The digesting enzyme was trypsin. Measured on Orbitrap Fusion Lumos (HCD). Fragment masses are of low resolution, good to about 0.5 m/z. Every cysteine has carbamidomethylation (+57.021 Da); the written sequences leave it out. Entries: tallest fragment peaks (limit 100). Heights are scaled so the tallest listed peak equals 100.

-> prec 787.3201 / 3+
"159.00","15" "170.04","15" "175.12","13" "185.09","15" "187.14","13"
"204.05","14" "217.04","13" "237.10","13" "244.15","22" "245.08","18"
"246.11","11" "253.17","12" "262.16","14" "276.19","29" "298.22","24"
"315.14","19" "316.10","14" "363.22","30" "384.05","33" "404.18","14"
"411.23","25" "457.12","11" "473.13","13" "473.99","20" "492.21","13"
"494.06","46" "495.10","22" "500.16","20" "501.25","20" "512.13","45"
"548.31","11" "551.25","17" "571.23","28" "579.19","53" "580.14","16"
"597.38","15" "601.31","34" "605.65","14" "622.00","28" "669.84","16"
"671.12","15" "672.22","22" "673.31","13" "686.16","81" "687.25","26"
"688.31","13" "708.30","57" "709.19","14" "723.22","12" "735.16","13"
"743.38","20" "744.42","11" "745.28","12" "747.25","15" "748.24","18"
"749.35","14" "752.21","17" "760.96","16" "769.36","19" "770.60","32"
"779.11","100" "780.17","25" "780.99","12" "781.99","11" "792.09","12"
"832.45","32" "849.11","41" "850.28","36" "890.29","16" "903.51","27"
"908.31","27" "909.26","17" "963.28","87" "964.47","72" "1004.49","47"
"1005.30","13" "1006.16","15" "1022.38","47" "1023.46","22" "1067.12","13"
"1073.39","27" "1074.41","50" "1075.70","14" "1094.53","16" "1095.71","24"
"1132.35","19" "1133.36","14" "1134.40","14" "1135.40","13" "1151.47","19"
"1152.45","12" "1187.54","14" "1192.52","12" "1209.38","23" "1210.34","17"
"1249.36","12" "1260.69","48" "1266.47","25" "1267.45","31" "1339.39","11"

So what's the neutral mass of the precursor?
The neutral mass is 2358.938 Da, from (m/z − 1.00728) × 3.

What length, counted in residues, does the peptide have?
Residues: 20.

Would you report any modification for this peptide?
No, nothing to report.

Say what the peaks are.
m/z 262.16: y2+
m/z 363.22: y3+
m/z 492.21: y4+
m/z 579.19: y5+
m/z 708.30: y6+
m/z 779.11: y7+
m/z 908.31: y8+
m/z 1022.38: y9+
m/z 1151.47: y10+
m/z 1266.47: y11+
m/z 571.23: b5+
m/z 686.16: b6+
m/z 849.11: b7+
m/z 963.28: b8+
m/z 1094.53: b9+
m/z 1209.38: b10+
m/z 669.84: b11++
m/z 890.29: y8-H2O+
m/z 580.14: y5+ iso1
m/z 687.25: b6+ iso1
m/z 709.19: y6+ iso1
m/z 780.17: y7+ iso1
m/z 909.26: y8+ iso1
m/z 1023.46: y9+ iso1
m/z 1152.45: y10+ iso1
m/z 1210.34: b10+ iso1

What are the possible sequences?
LRGEDDYNMDENEAESETDK (prob. 0.99)

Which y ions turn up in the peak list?
y2, y3, y4, y5, y6, y7, y8, y9, y10 and y11.

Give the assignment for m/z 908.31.
m/z 908.31 is due to y8+, that is, the last 8 residues (EAESETDK), charge 1+.

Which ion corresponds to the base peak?
At m/z 779.11: y7+, corresponding to the last 7 residues (AESETDK), charge 1+.

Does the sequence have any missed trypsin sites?
1: after R2.